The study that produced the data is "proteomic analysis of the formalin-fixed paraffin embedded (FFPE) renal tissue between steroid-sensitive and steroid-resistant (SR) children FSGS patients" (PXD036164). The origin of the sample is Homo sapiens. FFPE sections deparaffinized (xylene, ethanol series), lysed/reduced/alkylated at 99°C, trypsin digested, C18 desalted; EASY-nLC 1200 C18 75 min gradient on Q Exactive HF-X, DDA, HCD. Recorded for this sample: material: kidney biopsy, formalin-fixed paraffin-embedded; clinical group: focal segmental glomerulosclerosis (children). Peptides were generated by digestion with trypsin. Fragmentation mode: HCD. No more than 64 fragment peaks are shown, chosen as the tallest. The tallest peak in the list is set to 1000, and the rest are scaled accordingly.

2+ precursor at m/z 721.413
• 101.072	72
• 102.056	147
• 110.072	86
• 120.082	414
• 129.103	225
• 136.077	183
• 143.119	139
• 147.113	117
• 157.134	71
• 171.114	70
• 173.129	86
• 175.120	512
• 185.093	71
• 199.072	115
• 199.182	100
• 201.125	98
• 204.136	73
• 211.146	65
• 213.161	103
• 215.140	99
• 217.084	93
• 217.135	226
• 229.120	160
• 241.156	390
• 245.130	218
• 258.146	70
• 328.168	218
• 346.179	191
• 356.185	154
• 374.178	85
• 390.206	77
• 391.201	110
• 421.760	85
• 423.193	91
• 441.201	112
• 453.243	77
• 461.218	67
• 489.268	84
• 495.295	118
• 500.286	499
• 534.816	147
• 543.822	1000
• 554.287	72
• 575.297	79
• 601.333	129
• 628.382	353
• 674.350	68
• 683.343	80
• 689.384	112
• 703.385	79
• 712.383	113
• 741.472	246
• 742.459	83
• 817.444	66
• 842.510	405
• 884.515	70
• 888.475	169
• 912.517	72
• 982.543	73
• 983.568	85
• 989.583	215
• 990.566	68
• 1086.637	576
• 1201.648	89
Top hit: (fo)-VLDPFTIKPLDR 80%; alternatively another sequence or form 20%
What each peak is: 120.082 immonium F; 175.120 y1; 201.125 internal-LD-CO; 211.146 internal-PL; 213.161 a2; 215.140 internal-TI; 217.135 internal-PF-CO; 229.120 internal-LD; 241.156 b2; 245.130 internal-PF; 328.168 internal-PFT-H2O; 346.179 internal-PFT; 356.185 b3; 421.760 y7(2+); 495.295 y8(2+); 500.286 y4; 534.816 y9-H2O(2+); 543.822 y9(2+); 601.333 y10(2+); 628.382 y5; 683.343 b6-H2O; 741.472 y6; 842.510 y7; 989.583 y8; 1086.637 y9